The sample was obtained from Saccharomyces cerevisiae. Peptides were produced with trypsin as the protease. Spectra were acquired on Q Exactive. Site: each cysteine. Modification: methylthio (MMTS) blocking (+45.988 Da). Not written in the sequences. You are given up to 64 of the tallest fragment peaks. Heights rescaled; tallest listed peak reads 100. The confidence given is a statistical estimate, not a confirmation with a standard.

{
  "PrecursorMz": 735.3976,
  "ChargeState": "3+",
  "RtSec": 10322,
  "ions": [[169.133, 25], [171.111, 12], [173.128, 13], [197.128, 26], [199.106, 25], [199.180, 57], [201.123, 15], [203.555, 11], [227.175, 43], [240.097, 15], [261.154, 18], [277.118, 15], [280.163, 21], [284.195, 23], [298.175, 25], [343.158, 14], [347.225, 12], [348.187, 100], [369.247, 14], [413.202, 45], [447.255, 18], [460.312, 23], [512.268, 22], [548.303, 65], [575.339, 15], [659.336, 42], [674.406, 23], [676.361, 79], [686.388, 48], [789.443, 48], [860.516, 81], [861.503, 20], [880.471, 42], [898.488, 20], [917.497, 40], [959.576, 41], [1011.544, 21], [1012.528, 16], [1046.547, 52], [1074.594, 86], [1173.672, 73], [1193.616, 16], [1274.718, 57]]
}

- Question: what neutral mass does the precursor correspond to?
  (m/z − 1.00728) × 3 = 2203.171 Da.

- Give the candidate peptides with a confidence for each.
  {"LLGIGDIESLFEQLQTVSNK": "99%"}

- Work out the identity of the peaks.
  261.154 = y_2 | 348.187 = y_3 | 447.255 = y_4 | 548.303 = y_5 | 676.361 = y_6 | 789.443 = y_7 | 917.497 = y_8 | 1046.547 = y_9 | 1193.616 = y_10 | 227.175 = b_2 | 284.195 = b_3 | 898.488 = b_9 | 659.336 = y_6-NH3 | 880.471 = b_9-H2O | 199.180 = a_2 | 171.111 = int(LG) | 173.128 = int(SL-CO) | 201.123 = int(SL) | 277.118 = int(FE) | 343.158 = int(GIGD)